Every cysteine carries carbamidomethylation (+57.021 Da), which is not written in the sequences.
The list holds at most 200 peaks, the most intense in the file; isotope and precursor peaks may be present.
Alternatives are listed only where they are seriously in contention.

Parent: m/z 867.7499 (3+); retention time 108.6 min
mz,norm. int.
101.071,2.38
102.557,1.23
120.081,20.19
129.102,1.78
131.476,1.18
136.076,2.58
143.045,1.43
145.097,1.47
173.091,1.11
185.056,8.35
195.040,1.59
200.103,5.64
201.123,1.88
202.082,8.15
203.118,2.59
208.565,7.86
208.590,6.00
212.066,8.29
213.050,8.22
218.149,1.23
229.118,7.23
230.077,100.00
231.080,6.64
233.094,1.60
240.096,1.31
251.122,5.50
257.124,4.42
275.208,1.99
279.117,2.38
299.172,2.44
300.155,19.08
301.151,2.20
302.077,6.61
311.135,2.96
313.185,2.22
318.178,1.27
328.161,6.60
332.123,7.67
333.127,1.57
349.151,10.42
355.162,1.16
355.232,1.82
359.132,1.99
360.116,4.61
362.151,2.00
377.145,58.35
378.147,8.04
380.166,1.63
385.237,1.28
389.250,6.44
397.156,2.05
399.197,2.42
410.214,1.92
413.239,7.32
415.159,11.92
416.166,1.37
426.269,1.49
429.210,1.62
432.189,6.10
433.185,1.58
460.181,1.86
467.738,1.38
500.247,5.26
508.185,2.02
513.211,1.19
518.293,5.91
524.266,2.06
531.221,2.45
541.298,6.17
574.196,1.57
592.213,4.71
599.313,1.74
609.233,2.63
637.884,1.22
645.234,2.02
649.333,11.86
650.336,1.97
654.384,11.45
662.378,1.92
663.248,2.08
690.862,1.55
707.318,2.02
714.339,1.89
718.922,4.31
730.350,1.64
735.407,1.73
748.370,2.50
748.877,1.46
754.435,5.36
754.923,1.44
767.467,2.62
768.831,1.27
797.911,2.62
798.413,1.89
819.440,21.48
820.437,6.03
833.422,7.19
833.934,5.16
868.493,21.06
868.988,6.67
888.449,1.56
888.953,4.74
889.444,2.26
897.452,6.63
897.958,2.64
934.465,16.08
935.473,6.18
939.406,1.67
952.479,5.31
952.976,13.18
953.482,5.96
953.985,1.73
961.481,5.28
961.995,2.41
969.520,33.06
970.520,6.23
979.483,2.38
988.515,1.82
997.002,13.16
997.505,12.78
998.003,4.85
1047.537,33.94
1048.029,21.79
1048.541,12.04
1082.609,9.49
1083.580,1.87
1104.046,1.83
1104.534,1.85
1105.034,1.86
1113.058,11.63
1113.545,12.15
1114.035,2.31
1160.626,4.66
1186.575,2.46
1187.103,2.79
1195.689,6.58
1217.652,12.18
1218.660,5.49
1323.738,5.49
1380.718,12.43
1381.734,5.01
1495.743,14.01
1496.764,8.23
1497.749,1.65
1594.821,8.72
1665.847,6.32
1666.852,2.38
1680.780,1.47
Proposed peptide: DNFMTAQQAVDYGLIDGIMENKK 99%
Precursor error: +1.1 ppm; Backbone bonds with an ion: 19 of 22; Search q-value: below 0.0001; Neutral mass: 2600.228 Da
Identified fragments: 275.208: y2, 389.250: y3, 518.293: y4, 649.333: y5, 819.440: y7, 934.465: y8, 467.738: y8++, 1047.537: y9, 1160.626: y10, 1217.652: y11, 1380.718: y12, 690.862: y12++, 1495.743: y13, 748.370: y13++, 1594.821: y14, 797.911: y14++, 1665.847: y15, 833.422: y15++, 897.452: y16++, 961.481: y17++, 997.002: y18++, 1113.058: y20++, 1186.575: y21++, 230.077: b2, 377.145: b3, 508.185: b4, 609.233: b5, 129.102: y1-H2O, 888.449: y16-H2O++, 888.953: y16-NH3++, 952.479: y17-H2O++, 952.976: y17-NH3++, 1104.046: y20-H2O++, 1104.534: y20-NH3++, 212.066: b2-H2O, 213.050: b2-NH3, 359.132: b3-H2O, 360.116: b3-NH3, 592.213: b5-NH3, 663.248: b6-NH3, 202.082: a2, 349.151: a3, 145.097: int. TA-CO, 173.091: int. TA, 200.103: int. AQ, 201.123: int. ID-CO, 229.118: int. ID, 233.094: int. MT, 251.122: int. FM-CO, 257.124: int. QQ, 279.117: int. FM, 299.172: int. QAV, 301.151: int. TAQ, 328.161: int. AQQ, 362.151: int. FMT-H2O, 380.166: int. FMT, 399.197: int. AQQA, 429.210: int. TAQQ, 432.189: int. MTAQ, 101.071: Imm-Q, 120.081: Imm-F, 136.076: Imm-Y, 231.080: b2 iso1, 378.147: b3 iso1, 650.336: y5 iso1, 748.877: y13++ iso1, 798.413: y14++ iso1, 820.437: y7 iso1, 897.958: y16++ iso1, 935.473: y8 iso1, 953.482: y17-NH3++ iso1, 953.985: y17-NH3++ iso2, 997.505: y18++ iso1, 998.003: y18++ iso2, 1048.541: y9 iso1, 1105.034: y20-NH3++ iso1, 1218.660: y11 iso1, 1666.852: y15 iso1

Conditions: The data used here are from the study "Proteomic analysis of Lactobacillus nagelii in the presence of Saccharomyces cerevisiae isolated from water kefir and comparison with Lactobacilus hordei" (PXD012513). Recorded for this sample: organism: Liquorilactobacillus hordei; strain: TMW 1.1822; material: whole culture cells; treatment: none (single culture); time: 10 hour; medium: water kefir medium. Protease for the digest: trypsin. Tandem mass spectra were obtained on Q Exactive HF by means of HCD fragmentation.